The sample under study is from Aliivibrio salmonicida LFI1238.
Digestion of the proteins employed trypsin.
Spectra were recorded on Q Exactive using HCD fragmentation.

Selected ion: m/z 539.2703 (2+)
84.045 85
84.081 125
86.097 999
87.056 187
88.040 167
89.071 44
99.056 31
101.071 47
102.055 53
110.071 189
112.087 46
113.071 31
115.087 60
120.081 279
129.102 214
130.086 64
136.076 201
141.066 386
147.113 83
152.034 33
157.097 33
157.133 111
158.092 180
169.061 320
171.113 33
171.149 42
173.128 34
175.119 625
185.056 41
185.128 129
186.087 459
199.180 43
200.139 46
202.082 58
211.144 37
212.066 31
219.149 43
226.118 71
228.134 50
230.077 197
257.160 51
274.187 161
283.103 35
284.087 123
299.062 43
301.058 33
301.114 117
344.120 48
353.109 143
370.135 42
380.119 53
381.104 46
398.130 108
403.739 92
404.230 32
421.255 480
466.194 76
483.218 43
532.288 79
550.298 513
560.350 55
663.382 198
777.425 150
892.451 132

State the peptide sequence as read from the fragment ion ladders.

Precursor m/z = 539.2703, charge = 2+, neutral mass = 1076.526 Da.

Series: y; read from: C-terminus; start: water plus a proton (19.018):
y1 175.119: +156.101 = R
y2 274.187: +99.068 = V
y3 421.255: +147.068 = F
y4 550.298: +129.043 = E
y5 663.382: +113.084 = L/I
y6 777.425: +114.043 = N
y7 892.451: +115.026 = D
From the last y ion up to MH+: 185.08 = a gap, perhaps A + N, or G + Q

b fragments, read from the N-terminus, starting with one proton (1.007):
b2 186.087: +185.080 = a gap, perhaps A + N, or G + Q
b3 301.114: +115.027 = D

So far the sequence reads <gap 185.080>DNLEFVR, with masses in place of the unread parts. Leu and Ile weigh the same, so both are written L.

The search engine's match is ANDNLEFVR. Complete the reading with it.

185.080: AN, 185.080 by calculation
The peptide's calculated mass is 1076.525 Da.

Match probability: 99%
Peak labels:
- imm. E-18, 84.045
- imm. L/I, 86.097
- imm. N, 87.056
- imm. D, 88.040
- imm. E, 102.055
- imm. R-17, 112.087
- imm. F, 120.081
- a2, 158.092
- b2-17, 169.061
- y1, 175.119
- b2, 186.087
- NL-28 internal, 200.139
- ND-28 internal, 202.082
- NL internal, 228.134
- ND internal, 230.077
- y2-17, 257.160
- y2, 274.187
- b3-18, 283.103
- b3-17, 284.087
- b3, 301.114
- NDN internal, 344.120
- b4-17, 398.130
- y3-17, 404.230
- y3, 421.255
- y4-18, 532.288
- y4, 550.298
- y5, 663.382
- y6, 777.425
- y7, 892.451